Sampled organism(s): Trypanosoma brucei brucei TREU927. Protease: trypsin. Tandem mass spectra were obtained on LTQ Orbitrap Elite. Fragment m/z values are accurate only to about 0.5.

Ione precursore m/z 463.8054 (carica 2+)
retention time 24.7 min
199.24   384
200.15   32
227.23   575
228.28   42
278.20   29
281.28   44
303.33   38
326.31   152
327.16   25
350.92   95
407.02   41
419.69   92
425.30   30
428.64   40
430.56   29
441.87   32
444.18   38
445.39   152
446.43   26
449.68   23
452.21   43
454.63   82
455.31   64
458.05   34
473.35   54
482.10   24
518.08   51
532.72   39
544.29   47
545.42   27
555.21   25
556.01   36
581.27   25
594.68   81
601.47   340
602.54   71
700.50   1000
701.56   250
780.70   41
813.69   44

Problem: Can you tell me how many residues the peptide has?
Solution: 10 residues in total.

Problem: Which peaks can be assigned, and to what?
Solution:
m/z 700.50: y8
m/z 227.23: b2
m/z 199.24: a2
m/z 601.47: y7
m/z 701.56: y8 13C
m/z 326.31: b3
m/z 350.92: y8++
m/z 454.63: parent-H2O++
m/z 602.54: y7 13C
m/z 473.35: y5
m/z 813.69: y9
m/z 780.70: b9
m/z 303.33: y3

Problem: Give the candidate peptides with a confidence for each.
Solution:
  LLVGAAVGVK	99%

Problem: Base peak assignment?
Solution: m/z 700.50: y8, the last 8 residues (VGAAVGVK), charge 1+.

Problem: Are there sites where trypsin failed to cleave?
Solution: Count: 0.

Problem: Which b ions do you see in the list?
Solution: b2, b3 and b9.

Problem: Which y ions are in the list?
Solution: y3, y5, y7, y8 and y9.